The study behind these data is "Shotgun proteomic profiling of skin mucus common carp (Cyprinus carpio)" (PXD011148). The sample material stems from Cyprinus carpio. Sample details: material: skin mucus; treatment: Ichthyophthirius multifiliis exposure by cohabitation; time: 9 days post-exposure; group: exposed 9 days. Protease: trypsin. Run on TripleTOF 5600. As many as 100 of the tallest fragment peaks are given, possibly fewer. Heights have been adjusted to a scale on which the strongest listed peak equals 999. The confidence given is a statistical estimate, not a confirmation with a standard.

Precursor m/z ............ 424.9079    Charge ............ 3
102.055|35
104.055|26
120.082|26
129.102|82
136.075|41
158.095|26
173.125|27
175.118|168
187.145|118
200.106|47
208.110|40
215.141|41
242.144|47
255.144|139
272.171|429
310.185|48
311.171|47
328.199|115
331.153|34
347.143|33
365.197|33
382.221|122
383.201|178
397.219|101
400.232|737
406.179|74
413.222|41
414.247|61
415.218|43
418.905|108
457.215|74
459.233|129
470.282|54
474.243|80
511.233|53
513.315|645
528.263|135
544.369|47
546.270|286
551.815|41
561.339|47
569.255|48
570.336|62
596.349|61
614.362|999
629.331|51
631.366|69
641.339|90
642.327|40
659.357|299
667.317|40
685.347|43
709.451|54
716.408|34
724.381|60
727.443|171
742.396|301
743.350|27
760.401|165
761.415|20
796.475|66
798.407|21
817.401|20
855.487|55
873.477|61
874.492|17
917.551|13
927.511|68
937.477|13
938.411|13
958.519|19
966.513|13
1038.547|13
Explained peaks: 175.118 = y1 +R, 272.171 = y2 +P, 400.232 = y3 +Q, 513.315 = y4 +I, 614.362 = y5 +T, 727.443 = y6 +L, 328.199 = b3 +KAQ, 459.233 = b4 +M, 546.270 = b5 +S, 659.357 = b6 +L, 760.401 = b7 +T, 873.477 = b8 +I, 158.095 = y1-NH3, 255.144 = y2-NH3, 382.221 = y3-H2O, 383.201 = y3-NH3, 596.349 = y5-H2O, 796.475 = y7-H2O, 927.511 = y8-H2O, 310.185 = b3-H2O, 311.171 = b3-NH3, 528.263 = b5-H2O, 641.339 = b6-H2O, 642.327 = b6-NH3, 742.396 = b7-H2O, 855.487 = b8-H2O, 418.905 = precursor-H2O+++, 187.145 = int(LT-CO), 215.141 = int(LT), 104.055 = imm M
Assignment: KAQMSLTIQPR
How sure: firm
Close rivals: none
Modified residues: none
Formula: C54H97N17O16S
Precursor error: -0.1 ppm
Intensity explained: 76%
Bond coverage: 8 of 10
From protein: protein-glutamine gamma-glutamyltransferase (tgm5l, A0A9Q9WD88)
Residues: 638-648
Measured neutral mass: 1271.702 Da
Residues the ladder does not order: K1-Q3